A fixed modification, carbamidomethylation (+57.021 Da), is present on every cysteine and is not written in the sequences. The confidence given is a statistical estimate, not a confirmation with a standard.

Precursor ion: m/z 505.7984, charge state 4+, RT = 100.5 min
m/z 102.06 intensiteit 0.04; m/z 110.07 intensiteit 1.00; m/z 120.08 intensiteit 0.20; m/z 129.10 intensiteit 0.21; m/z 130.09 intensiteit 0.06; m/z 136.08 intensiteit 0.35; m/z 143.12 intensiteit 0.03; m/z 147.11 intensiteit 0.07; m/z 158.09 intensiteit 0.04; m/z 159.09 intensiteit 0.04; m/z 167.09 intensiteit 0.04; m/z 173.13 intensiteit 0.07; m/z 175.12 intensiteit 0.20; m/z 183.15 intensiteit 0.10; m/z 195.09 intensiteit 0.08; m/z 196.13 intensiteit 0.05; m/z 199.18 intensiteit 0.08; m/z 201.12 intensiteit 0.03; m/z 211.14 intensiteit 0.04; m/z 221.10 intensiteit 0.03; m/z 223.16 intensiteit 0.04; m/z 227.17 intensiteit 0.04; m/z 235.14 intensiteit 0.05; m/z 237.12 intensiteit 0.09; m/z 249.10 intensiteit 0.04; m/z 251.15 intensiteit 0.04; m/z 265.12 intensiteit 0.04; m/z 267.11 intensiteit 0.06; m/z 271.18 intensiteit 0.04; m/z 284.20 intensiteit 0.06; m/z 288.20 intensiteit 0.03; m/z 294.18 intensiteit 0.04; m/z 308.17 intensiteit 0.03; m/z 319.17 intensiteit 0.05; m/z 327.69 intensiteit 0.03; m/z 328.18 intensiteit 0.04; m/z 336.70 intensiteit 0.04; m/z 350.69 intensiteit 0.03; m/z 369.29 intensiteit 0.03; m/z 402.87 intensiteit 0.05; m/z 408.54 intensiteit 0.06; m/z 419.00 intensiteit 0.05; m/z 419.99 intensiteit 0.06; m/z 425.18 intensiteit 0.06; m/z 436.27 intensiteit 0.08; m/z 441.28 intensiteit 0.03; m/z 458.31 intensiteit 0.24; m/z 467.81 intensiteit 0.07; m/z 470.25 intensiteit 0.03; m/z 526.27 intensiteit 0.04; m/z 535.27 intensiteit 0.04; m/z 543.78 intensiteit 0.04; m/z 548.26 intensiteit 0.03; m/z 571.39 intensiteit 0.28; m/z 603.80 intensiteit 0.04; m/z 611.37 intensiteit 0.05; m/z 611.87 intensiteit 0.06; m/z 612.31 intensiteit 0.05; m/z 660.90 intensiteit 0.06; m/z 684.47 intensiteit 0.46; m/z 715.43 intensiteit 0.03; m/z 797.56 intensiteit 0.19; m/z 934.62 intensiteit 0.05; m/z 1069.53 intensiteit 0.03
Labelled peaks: y1 +R (175.12) | y2 +I (288.20) | y4 +GL (458.31) | y5 +L (571.39) | y6 +L (684.47) | y7 +I (797.56) | y8 +H (934.62) | y8 2+ (467.81) | y11 2+ +GTE (611.37) | y12 2+ +V (660.90) | b4 (436.27) | b6 2+ +TY (350.69) | b10 2+ (543.78) | b11 2+ +H (612.31) | b11 3+ (408.54) | y1-NH3 (158.09) | y2-NH3 (271.18) | y4-NH3 (441.28) | b9-H2O 2+ (470.25) | b10-NH3 (1069.53) | b10-NH3 2+ (535.27) | b11-NH3 2+ (603.80) | internal GH-CO (167.09) | internal GH (195.09) | internal IL-CO (199.18) | internal HI-CO (223.16) | internal IL (227.17) | internal TY-CO (237.12) | internal EH-H2O (249.10) | internal HI (251.15) | internal TY (265.12) | internal EH (267.11) | internal LLG (284.20) | internal LGH (308.17) | internal GTEH (425.18) | Imm-E (102.06) | Imm-H (110.07) | Imm-Y (136.08) | y11 2+ M+1 (611.87)
Call: KLGHTYVGTEHILLGLIR (99%)
Molecular formula: C93H154N26O24 | Monoisotopic mass: 2019.1629 Da | Intensity explained: 74% | Backbone bonds with an ion: 10 of 17 | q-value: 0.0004 | Order not shown by the fragments: K1-H4, T5-Y6, G8-E10, G15-L16

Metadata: The proteins underwent trypsin digestion. Data were collected with HCD fragmentation on Q Exactive.